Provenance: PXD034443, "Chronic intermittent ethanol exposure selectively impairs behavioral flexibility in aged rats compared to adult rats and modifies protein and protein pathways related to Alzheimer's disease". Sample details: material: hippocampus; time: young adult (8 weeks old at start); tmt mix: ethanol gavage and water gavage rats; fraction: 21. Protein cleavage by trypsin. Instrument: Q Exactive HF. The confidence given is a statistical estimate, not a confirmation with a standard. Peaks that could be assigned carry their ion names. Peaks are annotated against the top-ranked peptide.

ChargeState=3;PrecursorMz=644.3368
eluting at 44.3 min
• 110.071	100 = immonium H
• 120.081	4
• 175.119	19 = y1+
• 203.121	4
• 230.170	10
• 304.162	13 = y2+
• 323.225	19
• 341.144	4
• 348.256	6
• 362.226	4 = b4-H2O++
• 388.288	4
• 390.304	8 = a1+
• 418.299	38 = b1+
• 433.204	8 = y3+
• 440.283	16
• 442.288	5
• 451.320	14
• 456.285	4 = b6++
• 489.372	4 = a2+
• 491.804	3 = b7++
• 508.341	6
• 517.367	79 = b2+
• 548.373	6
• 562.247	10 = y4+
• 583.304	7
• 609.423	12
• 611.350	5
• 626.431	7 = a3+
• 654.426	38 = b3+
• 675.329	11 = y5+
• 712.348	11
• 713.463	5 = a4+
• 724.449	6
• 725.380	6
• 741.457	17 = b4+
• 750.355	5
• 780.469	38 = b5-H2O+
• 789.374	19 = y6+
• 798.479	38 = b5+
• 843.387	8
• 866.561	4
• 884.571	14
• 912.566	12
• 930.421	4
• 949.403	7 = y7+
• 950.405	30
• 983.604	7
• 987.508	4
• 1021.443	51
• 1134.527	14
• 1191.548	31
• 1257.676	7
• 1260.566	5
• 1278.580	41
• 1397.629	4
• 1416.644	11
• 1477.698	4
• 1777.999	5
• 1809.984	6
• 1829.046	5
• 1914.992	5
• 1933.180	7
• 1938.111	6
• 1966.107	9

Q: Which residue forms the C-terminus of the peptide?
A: R (arginine).

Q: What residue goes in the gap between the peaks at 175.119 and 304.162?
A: The residue matching the gap of 129.043 is glutamate (E), residue mass 129.043.

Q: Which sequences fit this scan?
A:
1. (tmtpro)-IVHSGLAC(cam)NIEEER: 0.99

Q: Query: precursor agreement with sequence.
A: That is an error of -0.9 ppm, since the calculated m/z is 644.3374.